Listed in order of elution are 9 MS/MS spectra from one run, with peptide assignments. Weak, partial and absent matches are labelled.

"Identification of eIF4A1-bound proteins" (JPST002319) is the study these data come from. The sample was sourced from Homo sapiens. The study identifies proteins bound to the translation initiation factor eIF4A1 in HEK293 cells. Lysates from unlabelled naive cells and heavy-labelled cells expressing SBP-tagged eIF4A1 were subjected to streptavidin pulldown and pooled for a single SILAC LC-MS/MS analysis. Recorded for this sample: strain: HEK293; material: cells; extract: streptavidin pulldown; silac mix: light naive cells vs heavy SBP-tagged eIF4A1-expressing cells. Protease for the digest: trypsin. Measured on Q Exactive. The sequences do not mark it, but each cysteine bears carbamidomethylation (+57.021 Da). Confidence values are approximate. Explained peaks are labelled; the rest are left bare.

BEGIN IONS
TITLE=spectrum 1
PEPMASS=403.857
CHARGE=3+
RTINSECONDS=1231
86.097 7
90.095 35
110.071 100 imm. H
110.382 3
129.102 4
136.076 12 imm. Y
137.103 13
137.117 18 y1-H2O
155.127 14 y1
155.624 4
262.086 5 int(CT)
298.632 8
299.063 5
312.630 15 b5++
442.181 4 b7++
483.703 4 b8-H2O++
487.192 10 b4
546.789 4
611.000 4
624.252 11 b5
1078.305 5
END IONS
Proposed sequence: HYGEHVCTAK[Label:13C(6)15N(2)]
Assignment confidence: moderate, 80%
Close rivals: nothing close

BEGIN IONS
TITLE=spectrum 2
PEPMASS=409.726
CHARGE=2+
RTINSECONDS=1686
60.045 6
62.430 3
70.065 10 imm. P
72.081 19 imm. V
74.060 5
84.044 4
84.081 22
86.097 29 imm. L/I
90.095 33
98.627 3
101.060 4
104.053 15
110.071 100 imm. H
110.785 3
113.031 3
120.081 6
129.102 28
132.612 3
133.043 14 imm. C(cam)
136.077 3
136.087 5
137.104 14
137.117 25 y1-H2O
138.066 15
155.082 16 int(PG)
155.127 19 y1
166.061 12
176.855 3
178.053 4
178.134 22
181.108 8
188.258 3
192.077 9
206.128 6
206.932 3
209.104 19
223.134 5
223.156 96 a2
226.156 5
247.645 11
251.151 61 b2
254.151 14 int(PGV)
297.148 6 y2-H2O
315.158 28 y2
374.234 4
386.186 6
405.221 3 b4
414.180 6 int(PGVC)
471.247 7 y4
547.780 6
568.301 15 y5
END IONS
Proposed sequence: HLPGVCK[Label:13C(6)15N(2)]
Assignment confidence: very strong, 98%
Close rivals: nothing close
Cleavages seen: 5 of 6

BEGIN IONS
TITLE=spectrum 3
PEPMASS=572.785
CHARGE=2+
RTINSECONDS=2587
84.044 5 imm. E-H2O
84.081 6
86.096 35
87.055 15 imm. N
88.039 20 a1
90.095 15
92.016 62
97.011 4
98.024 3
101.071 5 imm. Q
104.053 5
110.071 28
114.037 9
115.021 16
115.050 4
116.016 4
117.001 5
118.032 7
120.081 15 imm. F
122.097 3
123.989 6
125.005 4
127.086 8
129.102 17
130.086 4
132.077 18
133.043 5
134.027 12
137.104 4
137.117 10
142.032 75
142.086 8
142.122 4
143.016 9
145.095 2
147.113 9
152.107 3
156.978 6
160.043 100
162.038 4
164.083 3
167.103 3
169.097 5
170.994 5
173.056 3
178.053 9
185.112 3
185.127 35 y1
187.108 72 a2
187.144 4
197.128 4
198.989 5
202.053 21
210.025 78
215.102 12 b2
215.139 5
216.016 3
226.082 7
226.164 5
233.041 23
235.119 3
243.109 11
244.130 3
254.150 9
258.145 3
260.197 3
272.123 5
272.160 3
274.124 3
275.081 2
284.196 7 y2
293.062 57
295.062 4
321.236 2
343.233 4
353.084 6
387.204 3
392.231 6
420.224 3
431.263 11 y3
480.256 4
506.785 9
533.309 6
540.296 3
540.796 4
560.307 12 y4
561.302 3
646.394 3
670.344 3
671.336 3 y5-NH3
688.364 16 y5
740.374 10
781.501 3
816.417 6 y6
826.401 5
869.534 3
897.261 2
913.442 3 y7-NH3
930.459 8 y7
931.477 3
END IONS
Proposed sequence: DVNQQEFVR[Label:13C(6)15N(4)]
Assignment confidence: strong, 95%
Close rivals: nothing close
Cleavages seen: 7 of 8

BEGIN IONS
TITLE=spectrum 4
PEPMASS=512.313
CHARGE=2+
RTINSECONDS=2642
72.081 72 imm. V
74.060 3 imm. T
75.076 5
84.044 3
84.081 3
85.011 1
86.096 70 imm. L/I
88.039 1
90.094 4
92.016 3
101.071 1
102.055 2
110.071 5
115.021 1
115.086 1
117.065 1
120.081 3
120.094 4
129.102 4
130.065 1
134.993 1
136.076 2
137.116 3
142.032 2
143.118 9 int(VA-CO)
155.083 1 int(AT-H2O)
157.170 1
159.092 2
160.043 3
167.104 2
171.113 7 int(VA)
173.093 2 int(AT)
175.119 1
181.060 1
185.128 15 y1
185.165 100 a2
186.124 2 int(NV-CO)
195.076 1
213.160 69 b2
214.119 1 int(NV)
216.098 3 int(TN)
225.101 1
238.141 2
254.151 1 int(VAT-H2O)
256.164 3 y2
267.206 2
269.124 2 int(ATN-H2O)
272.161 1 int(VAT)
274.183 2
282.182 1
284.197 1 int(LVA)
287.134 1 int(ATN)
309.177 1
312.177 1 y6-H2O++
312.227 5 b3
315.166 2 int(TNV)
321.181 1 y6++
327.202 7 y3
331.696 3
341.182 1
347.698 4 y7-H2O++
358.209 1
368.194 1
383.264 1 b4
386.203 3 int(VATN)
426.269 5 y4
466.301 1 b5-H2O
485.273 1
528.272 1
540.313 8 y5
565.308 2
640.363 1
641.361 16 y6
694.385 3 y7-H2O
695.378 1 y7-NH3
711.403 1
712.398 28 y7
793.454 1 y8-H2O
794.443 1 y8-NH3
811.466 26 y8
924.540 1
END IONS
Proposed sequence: VLVATNVAAR[Label:13C(6)15N(4)]
Assignment confidence: very strong, 99%
Close rivals: nothing close
Cleavages seen: 8 of 9

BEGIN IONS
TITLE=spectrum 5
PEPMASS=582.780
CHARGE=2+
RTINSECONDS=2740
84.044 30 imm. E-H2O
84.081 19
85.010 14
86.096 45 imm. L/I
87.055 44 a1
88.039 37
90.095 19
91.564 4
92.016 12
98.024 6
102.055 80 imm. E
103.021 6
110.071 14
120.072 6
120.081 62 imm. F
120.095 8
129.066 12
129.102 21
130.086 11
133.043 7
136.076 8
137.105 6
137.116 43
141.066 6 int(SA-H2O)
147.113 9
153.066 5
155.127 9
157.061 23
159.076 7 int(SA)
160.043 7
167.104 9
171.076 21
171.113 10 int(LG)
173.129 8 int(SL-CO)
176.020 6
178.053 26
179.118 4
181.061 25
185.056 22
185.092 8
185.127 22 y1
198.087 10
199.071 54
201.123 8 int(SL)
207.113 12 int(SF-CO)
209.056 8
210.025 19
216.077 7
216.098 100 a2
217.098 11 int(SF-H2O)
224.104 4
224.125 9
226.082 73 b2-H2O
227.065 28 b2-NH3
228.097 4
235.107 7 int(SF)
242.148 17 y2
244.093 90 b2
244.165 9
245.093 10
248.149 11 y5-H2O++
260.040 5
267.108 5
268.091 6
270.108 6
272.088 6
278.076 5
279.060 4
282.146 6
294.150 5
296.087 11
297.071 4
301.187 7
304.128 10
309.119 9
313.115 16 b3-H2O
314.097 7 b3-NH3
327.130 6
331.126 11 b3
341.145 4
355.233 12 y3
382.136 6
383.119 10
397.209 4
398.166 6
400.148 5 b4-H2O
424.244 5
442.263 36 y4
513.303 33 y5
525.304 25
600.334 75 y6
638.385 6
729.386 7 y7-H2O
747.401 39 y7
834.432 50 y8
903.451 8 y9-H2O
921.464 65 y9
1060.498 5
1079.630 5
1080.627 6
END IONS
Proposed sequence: NESSFSASLGR[Label:13C(6)15N(4)]
Assignment confidence: very strong, 99%
Close rivals: nothing close
Cleavages seen: 9 of 10

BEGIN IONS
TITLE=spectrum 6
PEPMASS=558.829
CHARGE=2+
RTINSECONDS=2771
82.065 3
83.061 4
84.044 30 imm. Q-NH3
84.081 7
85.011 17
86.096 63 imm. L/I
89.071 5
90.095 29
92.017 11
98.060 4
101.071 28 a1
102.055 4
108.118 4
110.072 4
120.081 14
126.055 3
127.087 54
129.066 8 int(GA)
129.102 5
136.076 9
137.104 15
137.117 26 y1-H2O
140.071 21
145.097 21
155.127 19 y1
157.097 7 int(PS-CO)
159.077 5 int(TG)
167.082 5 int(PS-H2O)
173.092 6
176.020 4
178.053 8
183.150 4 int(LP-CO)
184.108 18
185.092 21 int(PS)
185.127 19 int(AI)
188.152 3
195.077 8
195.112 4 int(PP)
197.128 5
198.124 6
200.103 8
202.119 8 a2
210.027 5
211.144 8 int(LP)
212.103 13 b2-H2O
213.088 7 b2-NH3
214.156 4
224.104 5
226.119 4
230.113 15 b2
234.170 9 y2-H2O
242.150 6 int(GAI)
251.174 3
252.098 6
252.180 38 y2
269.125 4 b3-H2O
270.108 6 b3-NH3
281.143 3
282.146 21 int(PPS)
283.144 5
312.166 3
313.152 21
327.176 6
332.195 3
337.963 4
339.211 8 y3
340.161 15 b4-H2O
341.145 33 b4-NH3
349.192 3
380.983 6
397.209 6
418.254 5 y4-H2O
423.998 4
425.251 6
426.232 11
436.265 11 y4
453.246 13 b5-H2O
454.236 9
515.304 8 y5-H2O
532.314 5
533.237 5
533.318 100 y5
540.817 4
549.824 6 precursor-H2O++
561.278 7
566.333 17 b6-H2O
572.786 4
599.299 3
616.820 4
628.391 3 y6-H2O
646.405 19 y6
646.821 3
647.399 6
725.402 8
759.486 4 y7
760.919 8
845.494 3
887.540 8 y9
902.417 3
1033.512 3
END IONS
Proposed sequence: QTGAILPPSPK[Label:13C(6)15N(2)]
Assignment confidence: very strong, 99%
Close rivals: nothing close
Cleavages seen: 8 of 10

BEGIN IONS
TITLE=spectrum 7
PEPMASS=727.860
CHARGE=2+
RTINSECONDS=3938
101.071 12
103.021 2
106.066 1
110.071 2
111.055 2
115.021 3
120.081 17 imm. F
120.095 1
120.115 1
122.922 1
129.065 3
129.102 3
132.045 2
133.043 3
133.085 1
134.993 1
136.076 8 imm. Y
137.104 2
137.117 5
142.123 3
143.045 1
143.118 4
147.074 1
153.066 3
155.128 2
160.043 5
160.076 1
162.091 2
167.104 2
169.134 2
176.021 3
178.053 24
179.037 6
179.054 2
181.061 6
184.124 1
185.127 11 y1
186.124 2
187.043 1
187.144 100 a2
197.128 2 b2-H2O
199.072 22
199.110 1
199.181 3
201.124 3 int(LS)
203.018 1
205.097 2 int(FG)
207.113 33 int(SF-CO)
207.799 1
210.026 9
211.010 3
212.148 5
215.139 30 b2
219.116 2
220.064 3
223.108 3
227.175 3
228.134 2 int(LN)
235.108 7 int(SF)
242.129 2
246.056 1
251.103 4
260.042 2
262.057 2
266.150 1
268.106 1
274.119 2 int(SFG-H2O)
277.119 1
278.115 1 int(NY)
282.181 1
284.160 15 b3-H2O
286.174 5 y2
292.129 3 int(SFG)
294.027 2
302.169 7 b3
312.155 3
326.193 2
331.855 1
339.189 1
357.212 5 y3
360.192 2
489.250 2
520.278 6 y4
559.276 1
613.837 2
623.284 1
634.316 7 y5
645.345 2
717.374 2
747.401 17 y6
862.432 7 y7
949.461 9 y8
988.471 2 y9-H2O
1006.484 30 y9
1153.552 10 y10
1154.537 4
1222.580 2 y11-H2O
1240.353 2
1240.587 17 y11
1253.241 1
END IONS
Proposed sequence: TLSFGSDLNYATR[Label:13C(6)15N(4)]
Assignment confidence: very strong, 99%
Close rivals: nothing close
Cleavages seen: 11 of 12

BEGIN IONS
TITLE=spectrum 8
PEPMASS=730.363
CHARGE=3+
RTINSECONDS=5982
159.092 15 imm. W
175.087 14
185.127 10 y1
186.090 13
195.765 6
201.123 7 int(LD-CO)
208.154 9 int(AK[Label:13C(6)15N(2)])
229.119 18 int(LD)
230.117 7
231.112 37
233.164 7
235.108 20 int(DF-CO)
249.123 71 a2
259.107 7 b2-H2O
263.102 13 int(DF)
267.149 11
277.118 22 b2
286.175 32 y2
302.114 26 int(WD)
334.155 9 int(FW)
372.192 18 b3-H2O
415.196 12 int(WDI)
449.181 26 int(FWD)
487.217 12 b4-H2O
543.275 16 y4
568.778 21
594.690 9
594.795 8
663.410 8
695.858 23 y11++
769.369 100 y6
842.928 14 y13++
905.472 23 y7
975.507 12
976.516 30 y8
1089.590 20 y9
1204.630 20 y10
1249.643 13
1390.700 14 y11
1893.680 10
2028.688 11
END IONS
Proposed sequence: EFLDFFWDIAK[Label:13C(6)15N(2)]PEQETR[Label:13C(6)15N(4)]
Assignment confidence: very strong, 99%
Close rivals: nothing close
Cleavages seen: 11 of 16

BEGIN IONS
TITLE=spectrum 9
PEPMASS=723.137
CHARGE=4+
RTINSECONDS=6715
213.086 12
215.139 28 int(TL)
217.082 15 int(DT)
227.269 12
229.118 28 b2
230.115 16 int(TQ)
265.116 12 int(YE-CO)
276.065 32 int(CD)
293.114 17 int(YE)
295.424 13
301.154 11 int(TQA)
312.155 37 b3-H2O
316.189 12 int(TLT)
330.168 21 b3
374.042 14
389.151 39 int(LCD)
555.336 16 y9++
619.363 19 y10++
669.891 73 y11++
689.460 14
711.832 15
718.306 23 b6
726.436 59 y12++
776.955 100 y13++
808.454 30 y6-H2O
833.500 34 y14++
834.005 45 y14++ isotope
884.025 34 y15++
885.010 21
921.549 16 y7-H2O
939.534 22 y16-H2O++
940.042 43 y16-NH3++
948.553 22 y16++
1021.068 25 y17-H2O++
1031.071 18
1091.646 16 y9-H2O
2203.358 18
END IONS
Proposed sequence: LDTLCDLYETLTITQAVIFINTR[Label:13C(6)15N(4)]R[Label:13C(6)15N(4)]
Assignment confidence: weak, 45%
Close rivals: LDTLCDLYETLTITQAVIFLNTR[Label:13C(6)15N(4)]R[Label:13C(6)15N(4)] (weak, 45%)
The sequence fits with Ile and with Leu.